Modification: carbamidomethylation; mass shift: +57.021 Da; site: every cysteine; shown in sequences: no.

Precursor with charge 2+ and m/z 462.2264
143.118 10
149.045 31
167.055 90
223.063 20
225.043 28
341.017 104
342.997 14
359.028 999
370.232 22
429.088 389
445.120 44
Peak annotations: 143.118 is a2
Matches:
  AVFDSAEGK (60%)
  other (40%)

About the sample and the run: Organism of origin: Phaffia rhodozyma. Sample conditions: strain: CBS 6938; material: cells; time: 12 h culture; extract: K-ε-GG ubiquitin remnant peptide enrichment. Proteins were subjected to digestion with trypsin. MS2 spectra: HCD, acquired on Q Exactive HF-X.